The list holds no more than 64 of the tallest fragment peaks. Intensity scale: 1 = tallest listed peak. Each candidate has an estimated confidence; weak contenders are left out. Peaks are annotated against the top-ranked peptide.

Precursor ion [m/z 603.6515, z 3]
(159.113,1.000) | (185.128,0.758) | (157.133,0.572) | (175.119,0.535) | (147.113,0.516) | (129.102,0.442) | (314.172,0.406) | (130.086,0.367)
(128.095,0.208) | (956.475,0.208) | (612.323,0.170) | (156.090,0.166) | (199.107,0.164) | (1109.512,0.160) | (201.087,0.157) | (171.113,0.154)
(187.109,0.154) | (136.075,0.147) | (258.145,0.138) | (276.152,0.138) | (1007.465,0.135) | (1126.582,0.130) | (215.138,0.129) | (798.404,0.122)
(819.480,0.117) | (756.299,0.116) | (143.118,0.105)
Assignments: 185.128 (b2) | 157.133 (a2) | 175.119 (y1) | 314.172 (b3) | 956.475 (y8) | 612.323 (y5) | 258.145 (int. AVS) | 1126.582 (y10) | 798.404 (y6)
Peptide call: LAEIQQAVSAWHATQR (0.90)
Calculated monoisotopic mass: 1807.9329 Da; Precursor mass error: -0.1 ppm; Intensity explained: 41%; Backbone bonds with an ion: 7 of 15; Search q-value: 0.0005; Order not fixed by the main ion series: L1-A2, I4-Q6, A7-V8, S9-A10, H12-Q15

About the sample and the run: Sample origin: Microbacterium sp. Protease: trypsin. Mass spectrometer used: Q Exactive HF.